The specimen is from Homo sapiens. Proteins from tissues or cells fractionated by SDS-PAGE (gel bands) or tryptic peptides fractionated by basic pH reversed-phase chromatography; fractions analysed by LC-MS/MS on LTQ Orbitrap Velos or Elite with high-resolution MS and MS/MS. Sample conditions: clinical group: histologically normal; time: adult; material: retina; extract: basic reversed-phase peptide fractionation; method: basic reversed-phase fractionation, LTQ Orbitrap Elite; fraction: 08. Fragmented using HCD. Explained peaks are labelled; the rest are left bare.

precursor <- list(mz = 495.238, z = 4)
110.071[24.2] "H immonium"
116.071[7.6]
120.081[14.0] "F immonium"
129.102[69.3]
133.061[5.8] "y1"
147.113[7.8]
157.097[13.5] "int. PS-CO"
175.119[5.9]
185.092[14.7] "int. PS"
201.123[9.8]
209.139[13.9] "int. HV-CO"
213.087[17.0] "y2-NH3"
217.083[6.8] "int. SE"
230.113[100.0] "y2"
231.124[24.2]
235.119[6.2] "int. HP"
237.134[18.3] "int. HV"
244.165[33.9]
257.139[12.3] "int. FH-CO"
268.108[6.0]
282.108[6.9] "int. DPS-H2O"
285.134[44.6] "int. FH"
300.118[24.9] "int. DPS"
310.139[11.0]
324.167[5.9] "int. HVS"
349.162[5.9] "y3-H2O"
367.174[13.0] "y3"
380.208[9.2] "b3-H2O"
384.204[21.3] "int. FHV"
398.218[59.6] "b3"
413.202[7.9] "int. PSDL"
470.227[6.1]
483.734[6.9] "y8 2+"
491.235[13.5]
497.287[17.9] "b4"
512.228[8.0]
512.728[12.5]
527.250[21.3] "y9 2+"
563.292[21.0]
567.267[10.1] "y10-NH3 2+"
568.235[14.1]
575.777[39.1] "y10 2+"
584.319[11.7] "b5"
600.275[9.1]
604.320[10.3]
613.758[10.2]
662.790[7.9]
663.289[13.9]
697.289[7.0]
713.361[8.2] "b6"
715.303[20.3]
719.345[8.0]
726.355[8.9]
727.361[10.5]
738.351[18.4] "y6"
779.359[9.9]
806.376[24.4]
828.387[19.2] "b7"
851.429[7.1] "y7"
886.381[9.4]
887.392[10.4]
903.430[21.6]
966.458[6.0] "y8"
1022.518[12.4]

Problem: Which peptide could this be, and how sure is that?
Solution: LFHVSEDPSDLNEKHPN [near certain, 99%]

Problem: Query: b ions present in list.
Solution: b3, b4, b5, b6 and b7.